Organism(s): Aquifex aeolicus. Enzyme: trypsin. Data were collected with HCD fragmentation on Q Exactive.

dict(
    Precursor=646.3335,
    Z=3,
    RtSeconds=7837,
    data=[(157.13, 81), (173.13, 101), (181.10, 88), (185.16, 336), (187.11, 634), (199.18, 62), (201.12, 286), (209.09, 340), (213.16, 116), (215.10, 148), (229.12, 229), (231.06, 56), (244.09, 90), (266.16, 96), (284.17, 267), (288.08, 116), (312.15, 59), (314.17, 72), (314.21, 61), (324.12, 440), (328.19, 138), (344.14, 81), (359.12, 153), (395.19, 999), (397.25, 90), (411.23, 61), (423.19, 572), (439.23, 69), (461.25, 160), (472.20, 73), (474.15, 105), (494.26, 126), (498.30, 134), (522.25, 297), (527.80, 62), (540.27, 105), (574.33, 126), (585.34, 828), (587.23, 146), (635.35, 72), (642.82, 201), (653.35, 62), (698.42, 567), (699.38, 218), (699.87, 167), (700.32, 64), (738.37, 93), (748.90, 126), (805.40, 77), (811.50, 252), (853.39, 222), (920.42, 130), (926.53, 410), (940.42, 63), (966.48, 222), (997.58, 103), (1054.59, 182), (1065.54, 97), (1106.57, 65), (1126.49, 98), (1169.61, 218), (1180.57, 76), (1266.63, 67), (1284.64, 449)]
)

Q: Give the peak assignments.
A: 173.13 (int. IS-CO); 185.16 (int. VI-CO); 187.11 (int. DV-CO); 201.12 (int. IS); 209.09 (b2-H2O); 213.16 (int. VI); 215.10 (int. DV); 231.06 (int. DD); 244.09 (int. DGA); 266.16 (y2-H2O); 284.17 (y2); 288.08 (int. DDG); 312.15 (int. PDV); 314.17 (int. DVV); 314.21 (int. LIS); 324.12 (b3-H2O); 344.14 (int. IDD); 359.12 (int. DDGA); 397.25 (y3); 423.19 (b4-H2O); 439.23 (int. STLH); 498.30 (y4); 522.25 (b5-H2O); 527.80 (y10(2+)); 540.27 (b5); 585.34 (y5); 642.82 (y12(2+)); 653.35 (b6); 698.42 (y6); 748.90 (y14(2+)); 811.50 (y7); 926.53 (y8); 940.42 (b9); 1054.59 (y10); 1126.49 (b11); 1169.61 (y11); 1266.63 (y12-H2O); 1284.64 (y12)

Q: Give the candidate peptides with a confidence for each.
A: EPDVVIDDGADLISTLHK (confident, 99%)
Another precursor seems to contribute: LDVLDTFDEVK (2+), giving 229.12 (b2); 328.19 (b3); 738.37 (y6); 853.39 (y7); 966.48 (y8); 1065.54 (y9); 1180.57 (y10)